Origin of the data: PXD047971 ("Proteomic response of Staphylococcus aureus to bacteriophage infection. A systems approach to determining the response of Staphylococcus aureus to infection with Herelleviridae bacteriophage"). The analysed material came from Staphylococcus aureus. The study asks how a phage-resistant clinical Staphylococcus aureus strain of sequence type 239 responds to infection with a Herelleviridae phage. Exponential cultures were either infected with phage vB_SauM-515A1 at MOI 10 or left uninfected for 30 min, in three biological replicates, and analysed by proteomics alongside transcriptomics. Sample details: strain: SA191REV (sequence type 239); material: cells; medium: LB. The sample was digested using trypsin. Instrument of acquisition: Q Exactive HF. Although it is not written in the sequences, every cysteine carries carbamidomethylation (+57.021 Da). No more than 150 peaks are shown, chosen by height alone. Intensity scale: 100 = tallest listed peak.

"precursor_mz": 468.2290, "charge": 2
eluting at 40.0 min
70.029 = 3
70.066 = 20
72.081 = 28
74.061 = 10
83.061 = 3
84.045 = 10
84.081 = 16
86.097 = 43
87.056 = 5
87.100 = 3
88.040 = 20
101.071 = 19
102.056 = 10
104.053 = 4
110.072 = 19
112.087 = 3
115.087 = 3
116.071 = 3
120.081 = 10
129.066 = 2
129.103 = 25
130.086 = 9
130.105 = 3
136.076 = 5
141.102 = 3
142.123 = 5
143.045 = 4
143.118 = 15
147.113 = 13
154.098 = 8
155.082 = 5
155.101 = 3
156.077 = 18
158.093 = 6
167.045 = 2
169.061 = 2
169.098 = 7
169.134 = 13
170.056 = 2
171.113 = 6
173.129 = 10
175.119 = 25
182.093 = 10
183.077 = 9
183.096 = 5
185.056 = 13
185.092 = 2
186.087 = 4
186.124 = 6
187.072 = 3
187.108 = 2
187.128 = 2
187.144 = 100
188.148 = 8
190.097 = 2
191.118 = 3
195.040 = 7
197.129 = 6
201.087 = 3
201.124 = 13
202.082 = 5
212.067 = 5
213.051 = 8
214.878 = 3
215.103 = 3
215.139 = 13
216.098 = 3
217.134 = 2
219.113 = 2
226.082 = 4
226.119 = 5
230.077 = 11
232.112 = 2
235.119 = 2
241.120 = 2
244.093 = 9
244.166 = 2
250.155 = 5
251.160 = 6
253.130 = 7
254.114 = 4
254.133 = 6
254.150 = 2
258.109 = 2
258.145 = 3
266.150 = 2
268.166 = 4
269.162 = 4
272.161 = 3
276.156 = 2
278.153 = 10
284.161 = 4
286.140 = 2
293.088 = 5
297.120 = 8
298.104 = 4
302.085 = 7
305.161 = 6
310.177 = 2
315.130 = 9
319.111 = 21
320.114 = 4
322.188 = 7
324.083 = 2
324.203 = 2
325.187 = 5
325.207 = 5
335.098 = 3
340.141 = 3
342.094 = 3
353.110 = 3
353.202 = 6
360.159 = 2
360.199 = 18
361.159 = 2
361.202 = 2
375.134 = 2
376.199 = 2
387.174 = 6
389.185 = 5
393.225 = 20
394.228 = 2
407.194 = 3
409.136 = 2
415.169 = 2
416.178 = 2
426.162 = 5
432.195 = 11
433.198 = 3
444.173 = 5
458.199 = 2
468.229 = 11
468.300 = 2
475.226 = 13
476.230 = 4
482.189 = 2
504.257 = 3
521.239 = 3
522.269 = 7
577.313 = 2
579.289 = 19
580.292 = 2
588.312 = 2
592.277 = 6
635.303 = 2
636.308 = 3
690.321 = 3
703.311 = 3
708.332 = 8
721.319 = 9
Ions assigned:
m/z 74.06: a1
m/z 84.05: Imm-E-H2O
m/z 84.08: Imm-K-NH3
m/z 86.10: Imm-L/I
m/z 87.06: Imm-N
m/z 87.10: Imm-L/I isotope
m/z 102.06: Imm-E
m/z 104.05: Imm-M
m/z 129.10: y1-H2O
m/z 130.09: y1-NH3
m/z 130.11: y1-H2O isotope
m/z 147.11: y1
m/z 187.14: a2
m/z 188.15: a2 isotope
m/z 197.13: b2-H2O
m/z 215.14: b2
m/z 278.15: y2
m/z 297.12: int EAN-H2O
m/z 315.13: int EAN
m/z 375.13: int NEM
m/z 389.19: y3-H2O
m/z 407.19: y3
m/z 444.17: int EANE
m/z 468.23: prec++
m/z 521.24: y4
m/z 592.28: y5
m/z 703.31: y6-H2O
m/z 721.32: y6
ID: TLEANEMK
Confidence in the match: 0.99
Mods: none
Molecular formula: C38H66N10O15S
Share of listed intensity explained: 33%
Bonds covered: 6 of 7